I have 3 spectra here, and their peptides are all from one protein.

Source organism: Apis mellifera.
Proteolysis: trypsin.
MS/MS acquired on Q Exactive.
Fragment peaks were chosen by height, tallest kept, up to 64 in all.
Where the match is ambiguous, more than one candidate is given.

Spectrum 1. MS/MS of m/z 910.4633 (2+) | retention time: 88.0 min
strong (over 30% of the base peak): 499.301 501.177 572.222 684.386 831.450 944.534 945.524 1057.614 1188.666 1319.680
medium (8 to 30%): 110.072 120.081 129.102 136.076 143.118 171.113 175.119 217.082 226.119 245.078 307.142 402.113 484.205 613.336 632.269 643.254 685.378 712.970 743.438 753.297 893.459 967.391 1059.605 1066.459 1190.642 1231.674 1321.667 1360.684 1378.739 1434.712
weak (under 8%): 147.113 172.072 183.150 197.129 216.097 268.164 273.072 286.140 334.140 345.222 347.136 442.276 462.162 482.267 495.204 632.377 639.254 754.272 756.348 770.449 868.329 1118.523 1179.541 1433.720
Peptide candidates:
* AVDTNMMILFANGPGIR (prob. 99%)
Marked peaks:
175.119  y1
345.222  y3
442.276  y4
499.301  y5
613.336  y6
684.386  y7
831.450  y8
944.534  y9
1057.614  y10
1188.666  y11
1319.680  y12
1433.720  y13
171.113  b2
286.140  b3
632.269  b6
482.267  y5-NH3
484.205  b5-NH3
1118.523  b10-H2O
143.118  a2
172.072  NG internal
216.097  TN internal
217.082  DT internal
268.164  PGI internal
347.136  TNM internal
462.162  DTNM internal
120.081  immonium F
1434.712  y13 13C

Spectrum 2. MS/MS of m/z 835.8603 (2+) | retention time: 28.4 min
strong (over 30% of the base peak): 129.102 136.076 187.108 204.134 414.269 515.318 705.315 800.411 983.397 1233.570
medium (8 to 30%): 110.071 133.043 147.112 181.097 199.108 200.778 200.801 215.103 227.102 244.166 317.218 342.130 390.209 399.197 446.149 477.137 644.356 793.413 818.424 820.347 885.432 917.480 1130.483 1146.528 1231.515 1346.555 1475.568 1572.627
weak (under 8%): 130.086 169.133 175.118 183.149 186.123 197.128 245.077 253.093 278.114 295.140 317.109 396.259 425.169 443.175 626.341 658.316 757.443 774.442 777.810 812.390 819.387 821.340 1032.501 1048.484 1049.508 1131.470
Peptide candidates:
* GGYC[+57.0215]SNDC[+57.0215]IETPLGK (prob. 99%)
Marked peaks:
147.112  y1
204.134  y2
317.218  y3
414.269  y4
515.318  y5
644.356  y6
757.443  y7
917.480  y8
1032.501  y9
1233.570  y11
278.114  b3
129.102  y1-H2O
130.086  y1-NH3
186.123  y2-H2O
187.108  y2-NH3
396.259  y4-H2O
317.109  SND internal
477.137  C[+57.0215]SND internal
133.043  immonium C(cam)
136.076  immonium Y

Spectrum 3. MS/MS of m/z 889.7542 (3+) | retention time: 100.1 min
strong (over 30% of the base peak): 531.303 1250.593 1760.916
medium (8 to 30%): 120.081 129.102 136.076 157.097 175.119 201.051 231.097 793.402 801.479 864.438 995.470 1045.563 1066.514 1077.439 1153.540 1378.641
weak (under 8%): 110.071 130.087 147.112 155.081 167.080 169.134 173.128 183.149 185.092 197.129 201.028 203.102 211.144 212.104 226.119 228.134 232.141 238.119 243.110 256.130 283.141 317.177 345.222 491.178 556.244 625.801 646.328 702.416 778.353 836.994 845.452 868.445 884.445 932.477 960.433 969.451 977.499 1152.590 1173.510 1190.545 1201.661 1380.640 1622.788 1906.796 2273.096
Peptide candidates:
* TEFPNASGESGIVGAPSAMAFDWLGR (prob. 99%)
Marked peaks:
175.119  y1
232.141  y2
345.222  y3
531.303  y4
646.328  y5
793.402  y6
864.438  y7
995.470  y8
1066.514  y9
1153.540  y10
1250.593  y11
625.801  y11++
1378.641  y13
231.097  b2
1077.439  b11
1190.545  b12
2273.096  y23-NH3
1173.510  b12-NH3
203.102  a2
129.102  VG-CO internal
157.097  VG internal
167.080  PS-H2O internal
185.092  PS internal
212.104  PN internal
226.119  GAP internal
228.134  VGA internal
238.119  APS-H2O internal
256.130  APS internal
283.141  PNA internal
120.081  immonium F

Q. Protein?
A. Low-density lipoprotein receptor-related protein 2 isoform X1 (LOC552358, A0A7M7MMM4).